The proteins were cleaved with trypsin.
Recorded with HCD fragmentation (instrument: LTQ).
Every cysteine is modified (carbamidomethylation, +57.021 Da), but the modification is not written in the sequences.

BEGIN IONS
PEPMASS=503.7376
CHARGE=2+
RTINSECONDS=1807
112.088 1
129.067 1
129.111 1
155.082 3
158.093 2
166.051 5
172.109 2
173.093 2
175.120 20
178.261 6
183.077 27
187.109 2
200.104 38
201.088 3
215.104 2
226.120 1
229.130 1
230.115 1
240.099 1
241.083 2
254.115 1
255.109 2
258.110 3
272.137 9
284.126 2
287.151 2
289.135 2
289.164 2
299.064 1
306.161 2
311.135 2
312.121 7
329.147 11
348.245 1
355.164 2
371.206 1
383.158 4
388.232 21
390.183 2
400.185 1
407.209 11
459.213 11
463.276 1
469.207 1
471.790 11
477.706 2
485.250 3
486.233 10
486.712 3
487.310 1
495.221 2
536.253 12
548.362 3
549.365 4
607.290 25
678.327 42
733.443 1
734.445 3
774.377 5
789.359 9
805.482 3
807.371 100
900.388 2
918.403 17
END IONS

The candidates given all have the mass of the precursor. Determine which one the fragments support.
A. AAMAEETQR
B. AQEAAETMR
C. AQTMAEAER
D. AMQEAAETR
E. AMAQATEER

Answer: B

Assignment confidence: confident, 99%
Fragment annotation:
imm R-NH3	112.088
y1-NH3	158.093
a2	172.109
internal EA-CO	173.093
y1	175.120
b2-NH3	183.077
b2	200.104
internal EA	201.088
internal QE-CO	230.115
internal QE-H2O	240.099
internal QE	258.110
y2-NH3	289.135
y2	306.161
b3-H2O	311.135
b3-NH3	312.121
b3	329.147
b4-NH3	383.158
y3-NH3	390.183
b4	400.185
y3	407.209
y8-H2O++	459.213
precursor-NH3++	495.221
y4	536.253
y5	607.290
y6	678.327
y7-H2O	789.359
y7	807.371
y8-NH3	918.403